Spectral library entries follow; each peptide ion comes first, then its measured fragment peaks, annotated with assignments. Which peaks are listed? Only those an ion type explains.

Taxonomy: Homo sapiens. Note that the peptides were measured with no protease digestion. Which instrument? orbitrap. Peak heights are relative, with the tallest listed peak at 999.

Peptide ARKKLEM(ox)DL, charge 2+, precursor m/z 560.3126
132.10 129 y1
211.12 114 b2-NH3
228.15 75 b2
229.12 26 y2-H2O
247.13 103 y2
290.21 82 b5-H2O^2
299.21 48 b5^2
330.17 39 y3-CH4SO
354.73 32 b6-H2O^2
356.24 94 b3
394.16 47 y3
484.34 157 b4
485.76 36 b8-H2O^2
569.43 195 a5
579.41 71 b5-H2O
580.39 22 b5-NH3
597.42 129 b5
698.47 280 a6
708.45 26 b6-H2O
709.44 21 b6-NH3
726.46 568 b6
809.50 999 b7-CH4SO
873.50 103 b7
924.53 915 b8-CH4SO
988.52 176 b8
1119.62 311 p
Certainty: almost certain

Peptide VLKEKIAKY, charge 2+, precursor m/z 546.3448
136.08 721 imm. Y
182.08 351 y1
185.16 999 a2
213.16 181 b2
310.18 273 y2
353.22 71 int. LKE-H2O
371.23 315 int. LKE
381.21 213 y3
386.24 174 int. KEK
440.27 189 y7^2
441.32 156 int. KIAK
442.27 183 int. EKIA
470.30 151 b4
494.30 115 y4
499.33 292 int. LKEK
622.39 329 y5
693.46 96 b6-H2O
751.44 239 y6
782.51 136 b7
879.53 738 y7
992.61 374 y8
Certainty: almost certain

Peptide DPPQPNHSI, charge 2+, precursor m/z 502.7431
110.07 508 imm. H
132.10 82 y1
185.09 999 a2
195.08 76 b2-H2O
201.12 44 y2-H2O
213.09 207 b2
219.13 71 y2
292.13 83 b3-H2O
310.14 64 b3
338.18 87 y3-H2O
349.16 193 int. PNH
356.19 220 y3
436.19 81 int. PNHS
445.23 52 y8^2
470.24 93 y4
534.27 60 int. PPQPN
549.28 144 y5-H2O
550.26 189 y5-NH3
567.29 499 y5
574.27 61 int. PQPNH
661.30 46 int. PQPNHS
671.33 57 int. PPQPNH
677.34 76 y6-H2O
678.32 197 y6-NH3
792.40 207 y7
Certainty: almost certain

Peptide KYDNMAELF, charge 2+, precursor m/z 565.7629
120.08 999 imm. F
136.08 791 imm. Y
166.09 541 y1
215.14 38 int. EL-CO
243.13 28 int. EL
279.17 73 y2
292.17 18 b2
361.12 18 int. DNM
389.18 19 b3-H2O
393.14 24 int. YDN
407.19 32 b3
504.21 50 b4-NH3
521.24 69 b4
635.25 61 b5-NH3
652.28 80 b5
706.28 24 b6-NH3
723.31 51 b6
824.36 28 a7
852.36 71 b7
965.44 33 b8
Certainty: almost certain